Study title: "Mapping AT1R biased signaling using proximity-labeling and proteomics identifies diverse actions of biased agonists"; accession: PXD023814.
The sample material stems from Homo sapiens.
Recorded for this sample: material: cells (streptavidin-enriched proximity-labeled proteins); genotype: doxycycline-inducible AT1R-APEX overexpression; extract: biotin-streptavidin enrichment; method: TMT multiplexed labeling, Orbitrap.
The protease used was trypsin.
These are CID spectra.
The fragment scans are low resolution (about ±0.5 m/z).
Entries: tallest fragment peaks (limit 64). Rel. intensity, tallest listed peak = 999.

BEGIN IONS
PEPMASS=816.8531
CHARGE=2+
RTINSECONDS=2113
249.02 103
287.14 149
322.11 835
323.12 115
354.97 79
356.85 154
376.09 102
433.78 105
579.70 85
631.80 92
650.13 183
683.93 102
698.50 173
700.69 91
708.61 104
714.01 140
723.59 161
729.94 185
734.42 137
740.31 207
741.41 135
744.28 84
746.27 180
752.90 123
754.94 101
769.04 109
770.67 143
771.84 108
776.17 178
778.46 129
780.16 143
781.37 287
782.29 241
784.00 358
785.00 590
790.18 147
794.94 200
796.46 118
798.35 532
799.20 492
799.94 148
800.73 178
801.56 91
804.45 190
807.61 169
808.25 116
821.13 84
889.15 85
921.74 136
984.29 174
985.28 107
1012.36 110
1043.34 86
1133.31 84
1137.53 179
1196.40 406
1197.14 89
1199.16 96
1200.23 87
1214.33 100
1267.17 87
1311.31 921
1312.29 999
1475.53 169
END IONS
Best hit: [TMT6plex]-GFTC[Carbamidomethyl]EC[Carbamidomethyl]PDDFR (fairly confident)
Mods: a TMT 6/10/11-plex tag on the N-terminus, carbamidomethylation on C4 and carbamidomethylation on C6; Elemental formula: C66[13C]4H102N17[15N]O23S2; Monoisotopic mass: 1631.6911 Da; Explained intensity: 23%; Cleavages seen: 5 of 10; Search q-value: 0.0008; From protein: Low-density lipoprotein receptor-related protein 2 (LRP2, P98164); Organism: Homo sapiens; Stretches of unproven order: T3-C6, P7-D8, F10-R11
What each peak is: 322.11 y2; 1199.16 y9; 287.14 b1; 984.29 b6; 1196.40 b8; 1311.31 b9; 807.61 parent-H2O²⁺; 985.28 b6 iso1; 1200.23 y9 iso1